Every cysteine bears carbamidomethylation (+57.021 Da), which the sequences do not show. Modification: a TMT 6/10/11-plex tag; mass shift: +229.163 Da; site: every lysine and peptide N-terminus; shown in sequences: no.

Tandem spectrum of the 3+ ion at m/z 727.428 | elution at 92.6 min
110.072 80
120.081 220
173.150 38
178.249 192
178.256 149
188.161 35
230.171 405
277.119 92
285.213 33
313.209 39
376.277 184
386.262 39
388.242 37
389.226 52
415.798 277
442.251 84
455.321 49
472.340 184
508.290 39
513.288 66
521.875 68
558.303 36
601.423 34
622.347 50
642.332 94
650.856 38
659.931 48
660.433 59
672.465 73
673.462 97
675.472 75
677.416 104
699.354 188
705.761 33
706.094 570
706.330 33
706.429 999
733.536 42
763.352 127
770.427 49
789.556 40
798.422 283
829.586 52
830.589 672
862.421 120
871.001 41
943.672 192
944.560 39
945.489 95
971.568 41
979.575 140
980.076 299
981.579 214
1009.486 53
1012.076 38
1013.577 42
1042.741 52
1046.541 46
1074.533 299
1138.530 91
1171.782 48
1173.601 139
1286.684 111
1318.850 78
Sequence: M[+15.9949]EAEGVFEVLPKK
Probability: 0.99
PTMs: oxidation on M1
Elemental formula: C91[13C]12H169N18[15N]3O27S
Calculated monoisotopic mass: 2179.2531 Da
Backbone bonds with an ion: 9 of 12
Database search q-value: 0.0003
From protein: Small ribosomal subunit protein uS2 (rpsB, B8FRG5)
Organism: Desulfitobacterium hafniense
Neutral mass: 2179.262 Da
Stretches of unproven order: M1-E4
Peak annotations: 376.277 is y1, 733.536 is y2, 830.589 is y3, 415.798 is y3 2+, 943.672 is y4, 472.340 is y4 2+, 1042.741 is y5, 521.875 is y5 2+, 1171.782 is y6, 1318.850 is y7, 659.931 is y7 2+, 706.330 is b4, 763.352 is b5, 862.421 is b6, 1009.486 is b7, 1138.530 is b8, 442.251 is b2-CH4SO, 513.288 is b3-CH4SO, 642.332 is b4-CH4SO, 699.354 is b5-CH4SO, 798.422 is b6-CH4SO, 945.489 is b7-CH4SO, 1074.533 is b8-CH4SO, 1173.601 is b9-CH4SO, 1286.684 is b10-CH4SO, 706.094 is precursor-CH4SO 3+, 120.081 is imm(F), 230.171 is cleaved tag, 660.433 is y7 2+ iso1, 706.429 is precursor-CH4SO 3+ iso1

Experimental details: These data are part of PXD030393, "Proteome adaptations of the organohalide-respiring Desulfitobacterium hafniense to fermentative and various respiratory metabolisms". The sample was prepared from Desulfitobacterium hafniense DCB-2. Experimental condition: strain: DCB-2; material: cells; extract: OFF-Gel peptide fraction; fraction: 03. Digested with trypsin. Acquisition details: instrument Orbitrap Fusion Lumos, fragmentation HCD.